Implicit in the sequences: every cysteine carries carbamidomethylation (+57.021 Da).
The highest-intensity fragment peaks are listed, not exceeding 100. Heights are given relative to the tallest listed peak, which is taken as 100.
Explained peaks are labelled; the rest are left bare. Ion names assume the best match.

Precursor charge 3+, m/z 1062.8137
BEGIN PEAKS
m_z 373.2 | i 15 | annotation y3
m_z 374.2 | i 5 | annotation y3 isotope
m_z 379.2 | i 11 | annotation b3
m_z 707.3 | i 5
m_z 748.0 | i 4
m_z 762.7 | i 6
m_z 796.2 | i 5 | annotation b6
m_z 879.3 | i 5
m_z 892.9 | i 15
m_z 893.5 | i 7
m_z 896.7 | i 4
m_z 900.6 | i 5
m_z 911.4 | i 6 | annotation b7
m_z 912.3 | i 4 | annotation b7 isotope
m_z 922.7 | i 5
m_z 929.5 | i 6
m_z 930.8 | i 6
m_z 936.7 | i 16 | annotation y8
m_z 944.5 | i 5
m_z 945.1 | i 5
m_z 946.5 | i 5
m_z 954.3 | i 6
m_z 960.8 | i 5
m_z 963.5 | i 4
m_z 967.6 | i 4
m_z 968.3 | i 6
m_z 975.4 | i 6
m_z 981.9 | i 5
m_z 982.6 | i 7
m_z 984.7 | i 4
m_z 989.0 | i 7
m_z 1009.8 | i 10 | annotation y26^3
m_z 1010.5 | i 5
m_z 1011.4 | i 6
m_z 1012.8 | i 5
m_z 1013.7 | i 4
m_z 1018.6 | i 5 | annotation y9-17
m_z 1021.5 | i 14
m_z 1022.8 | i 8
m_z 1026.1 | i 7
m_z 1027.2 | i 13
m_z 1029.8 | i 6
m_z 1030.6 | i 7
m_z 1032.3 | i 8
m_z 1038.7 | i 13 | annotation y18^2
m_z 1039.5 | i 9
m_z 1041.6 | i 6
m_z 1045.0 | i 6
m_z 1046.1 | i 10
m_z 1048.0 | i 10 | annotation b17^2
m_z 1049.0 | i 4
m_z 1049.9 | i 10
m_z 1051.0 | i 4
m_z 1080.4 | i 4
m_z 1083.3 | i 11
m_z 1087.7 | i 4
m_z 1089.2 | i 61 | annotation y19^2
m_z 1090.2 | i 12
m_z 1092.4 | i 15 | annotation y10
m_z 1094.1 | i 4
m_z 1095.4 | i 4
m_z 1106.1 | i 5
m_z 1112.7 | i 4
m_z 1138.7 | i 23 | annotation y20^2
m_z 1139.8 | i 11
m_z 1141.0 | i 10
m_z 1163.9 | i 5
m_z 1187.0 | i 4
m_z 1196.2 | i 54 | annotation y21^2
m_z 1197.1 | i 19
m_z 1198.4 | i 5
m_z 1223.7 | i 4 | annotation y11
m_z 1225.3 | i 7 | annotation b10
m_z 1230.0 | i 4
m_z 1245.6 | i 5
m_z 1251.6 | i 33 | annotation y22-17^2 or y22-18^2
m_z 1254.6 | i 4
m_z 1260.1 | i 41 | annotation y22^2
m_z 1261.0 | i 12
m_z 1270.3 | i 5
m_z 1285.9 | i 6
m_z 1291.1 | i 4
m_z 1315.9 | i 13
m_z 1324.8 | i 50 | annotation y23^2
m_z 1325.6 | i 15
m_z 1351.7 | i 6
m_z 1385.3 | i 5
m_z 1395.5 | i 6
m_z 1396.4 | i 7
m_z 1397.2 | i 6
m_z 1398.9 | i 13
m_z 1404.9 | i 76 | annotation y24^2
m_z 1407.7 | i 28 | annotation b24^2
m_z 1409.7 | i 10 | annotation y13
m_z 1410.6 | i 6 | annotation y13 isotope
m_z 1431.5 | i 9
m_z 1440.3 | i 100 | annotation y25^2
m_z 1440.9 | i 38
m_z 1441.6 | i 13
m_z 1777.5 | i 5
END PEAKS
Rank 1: CFACEQDVTNYFEIGEMGVEHALLPEK - 0.99
Modifications: only the fixed ones; Elemental formula: C139H208N34O46S3; Intensity explained: 53%; Cleavages seen: 15 of 26; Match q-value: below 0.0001; Residues the ladder does not order: Y11-I14, G15-E16, G18-V19, E20-L24, P25-K27

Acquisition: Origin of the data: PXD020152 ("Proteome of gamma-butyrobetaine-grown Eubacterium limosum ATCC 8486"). Sample source (organism): Eubacterium limosum. Recorded for this sample: strain: ATCC 8486; genome: CP019962.1; material: cells; treatment: gamma-butyrobetaine as growth substrate; dose: 50 mM; medium: defined anaerobic low salt medium. Protease for the digest: trypsin. The measurements were made on Orbitrap Fusion. Fragment m/z values are accurate only to about 0.5.